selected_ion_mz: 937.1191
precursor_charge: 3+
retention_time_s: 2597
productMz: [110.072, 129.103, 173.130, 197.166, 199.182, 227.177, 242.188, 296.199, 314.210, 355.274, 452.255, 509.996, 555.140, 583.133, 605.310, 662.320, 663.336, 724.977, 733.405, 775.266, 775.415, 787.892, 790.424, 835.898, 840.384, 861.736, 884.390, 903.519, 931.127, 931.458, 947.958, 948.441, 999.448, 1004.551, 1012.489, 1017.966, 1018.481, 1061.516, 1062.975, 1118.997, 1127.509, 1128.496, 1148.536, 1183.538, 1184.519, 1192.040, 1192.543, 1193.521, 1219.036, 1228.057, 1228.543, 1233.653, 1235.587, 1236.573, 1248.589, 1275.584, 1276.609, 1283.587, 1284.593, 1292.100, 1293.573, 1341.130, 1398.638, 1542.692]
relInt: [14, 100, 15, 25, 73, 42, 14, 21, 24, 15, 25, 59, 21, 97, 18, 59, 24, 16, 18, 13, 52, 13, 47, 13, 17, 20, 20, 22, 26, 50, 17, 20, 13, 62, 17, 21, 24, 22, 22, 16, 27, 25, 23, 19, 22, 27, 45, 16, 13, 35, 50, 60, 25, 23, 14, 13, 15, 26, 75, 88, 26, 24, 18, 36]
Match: KILSLEETESHGSYSSGNDIGPFGER
Match confidence: near certain
Theoretical neutral mass: 2808.3202 Da
Precursor error: +5.4 ppm
Explained intensity: 34%
Backbone bonds with an ion: 13 of 25
Species: Homo sapiens
Precursor neutral mass: 2808.335 Da
Order taken from the database: L5-S10, G12-S13, G17-D19, P22-R26
Peak identities: immonium H = 110.072, b2 = 242.188, int(ILS-H2O) = 296.199, int(ILS) = 314.210, b3 = 355.274, y5 = 605.310, y6 = 662.320, y7 = 775.415, b14²⁺ = 787.892, y16²⁺ = 840.384, parent-H2O³⁺ = 931.127, parent-NH3³⁺ = 931.458, b19²⁺ = 1017.966, y10 = 1061.516, y21-H2O²⁺ = 1118.997, y11 = 1148.536, y22²⁺ = 1184.519, y23-H2O²⁺ = 1219.036, y23²⁺ = 1228.057, y12 = 1235.587, y24-H2O²⁺ = 1275.584, y24²⁺ = 1284.593, y25²⁺ = 1341.130, y13 = 1398.638, y15 = 1542.692

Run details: The sample material stems from Homo sapiens. Peptide fragmentation: HCD.